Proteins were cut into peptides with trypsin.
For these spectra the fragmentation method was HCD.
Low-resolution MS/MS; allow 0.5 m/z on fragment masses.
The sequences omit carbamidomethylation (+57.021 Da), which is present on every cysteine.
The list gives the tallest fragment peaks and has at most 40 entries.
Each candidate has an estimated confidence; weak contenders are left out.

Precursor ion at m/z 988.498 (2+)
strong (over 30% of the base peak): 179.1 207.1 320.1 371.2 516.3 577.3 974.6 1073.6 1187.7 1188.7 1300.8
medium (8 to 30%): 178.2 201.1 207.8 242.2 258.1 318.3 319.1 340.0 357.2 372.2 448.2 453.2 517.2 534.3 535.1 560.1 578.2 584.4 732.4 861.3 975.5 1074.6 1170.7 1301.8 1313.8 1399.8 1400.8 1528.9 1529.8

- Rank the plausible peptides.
  (+43.01)-YLQEVINVLETDGHFR 0.85

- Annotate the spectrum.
  y4 at 516.3, y6 at 732.4, y7 at 861.3, y8 at 974.6, y9 at 1073.6, y10 at 1187.7, y11 at 1300.8, y12 at 1399.8, y13 at 1528.9, b1 at 207.1, b2 at 320.1, b3 at 448.2, b4 at 577.3, y10-NH3 at 1170.7, b4-NH3 at 560.1, a1 at 179.1, y4 iso1 at 517.2, b4 iso1 at 578.2, y8 iso1 at 975.5, y9 iso1 at 1074.6, y10 iso1 at 1188.7, y11 iso1 at 1301.8

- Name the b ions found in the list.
  b1, b2, b3 and b4.